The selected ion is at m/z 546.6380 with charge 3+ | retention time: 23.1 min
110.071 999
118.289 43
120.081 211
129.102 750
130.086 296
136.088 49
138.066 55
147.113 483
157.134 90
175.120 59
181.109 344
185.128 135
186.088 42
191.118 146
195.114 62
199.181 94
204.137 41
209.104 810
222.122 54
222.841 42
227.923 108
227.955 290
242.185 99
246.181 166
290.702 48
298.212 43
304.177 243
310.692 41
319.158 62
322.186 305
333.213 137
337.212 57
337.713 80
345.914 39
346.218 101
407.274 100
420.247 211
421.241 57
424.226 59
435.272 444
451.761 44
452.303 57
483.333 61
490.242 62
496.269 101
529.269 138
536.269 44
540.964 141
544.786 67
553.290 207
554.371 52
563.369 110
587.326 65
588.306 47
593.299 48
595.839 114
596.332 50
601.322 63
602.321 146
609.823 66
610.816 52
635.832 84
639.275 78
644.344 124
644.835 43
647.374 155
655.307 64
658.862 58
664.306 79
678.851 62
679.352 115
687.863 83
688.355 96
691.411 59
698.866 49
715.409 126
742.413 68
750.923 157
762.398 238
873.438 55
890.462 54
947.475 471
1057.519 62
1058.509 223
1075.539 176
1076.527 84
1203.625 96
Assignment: HALLKQGQDNLSSVK
Confidence: 0.99
Alternatives: none found
Mods: none
Formula: C70H120N22O23
Calculated monoisotopic mass: 1636.8897 Da
Mass error: +1.5 ppm
Intensity explained: 75%
Bond coverage: 14 of 14
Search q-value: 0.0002
Protein's organism: Heterocephalus glaber
Peak labels:
110.071 → imm. H
129.102 → y1-H2O
130.086 → y1-NH3
147.113 → y1
157.134 → AL-CO internal
181.109 → a2
185.128 → AL internal
186.088 → QG internal
209.104 → b2
242.185 → LK internal
246.181 → y2
298.212 → ALL internal
304.177 → b3-H2O
322.186 → b3
333.213 → y3
337.212 → b6-H2O^2
346.218 → b6^2
407.274 → a4
420.247 → y4
435.272 → b4
483.333 → LLKQ internal
496.269 → b9^2
529.269 → y10-H2O^2
540.964 → precursor-NH3^3
544.786 → b10-NH3^2
553.290 → b10^2
563.369 → b5
601.322 → b11-NH3^2
602.321 → y11^2
644.344 → b12-H2O^2
644.835 → b12-NH3^2
647.374 → y6
658.862 → y12^2
687.863 → b13-H2O^2
688.355 → b13-NH3^2
715.409 → y13^2
742.413 → y14-NH3^2
750.923 → y14^2
762.398 → y7
873.438 → y8-NH3
890.462 → y8
947.475 → y9
1057.519 → y10-H2O
1058.509 → y10-NH3
1075.539 → y10
1203.625 → y11

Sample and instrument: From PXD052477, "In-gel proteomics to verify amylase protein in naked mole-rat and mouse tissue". Species listed for the study: Mus musculus and Heterocephalus glaber. Experimental condition: extract: in-gel tryptic digest. Proteolytic enzyme: trypsin. Precursors were fragmented using HCD; instrument: Orbitrap Exploris 480.